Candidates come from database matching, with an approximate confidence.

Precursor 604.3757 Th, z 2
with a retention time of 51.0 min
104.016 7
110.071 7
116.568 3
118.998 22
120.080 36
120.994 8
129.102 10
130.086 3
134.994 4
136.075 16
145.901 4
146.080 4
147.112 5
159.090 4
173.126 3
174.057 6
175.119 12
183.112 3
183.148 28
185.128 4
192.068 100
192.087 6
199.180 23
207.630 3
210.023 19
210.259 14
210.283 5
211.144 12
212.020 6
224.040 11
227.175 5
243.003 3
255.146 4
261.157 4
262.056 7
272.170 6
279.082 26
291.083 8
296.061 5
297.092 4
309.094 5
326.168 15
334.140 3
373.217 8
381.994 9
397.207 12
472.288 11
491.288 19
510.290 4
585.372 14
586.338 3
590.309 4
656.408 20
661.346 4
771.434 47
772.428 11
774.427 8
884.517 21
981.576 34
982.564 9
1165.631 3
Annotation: 175.12 is y1+ | 272.17 is y2+ | 373.22 is y3+ | 472.29 is y4+ | 585.37 is y5+ | 656.41 is y6+ | 771.43 is y7+ | 884.52 is y8+ | 981.58 is y9+ | 491.29 is y9++ | 227.18 is b2+ | 255.15 is y2-NH3+ | 199.18 is a2+ | 326.17 is internal PLD | 397.21 is internal PLDA | 510.29 is internal PLDAL
Candidate: ILPLDALVTPR - 0.99
Mods: none
Formula: C56H98N14O15
Precursor error: +2.7 ppm
Residues the ladder does not order: none

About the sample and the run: Proteins were proteolysed with trypsin. Recorded on Q Exactive HF.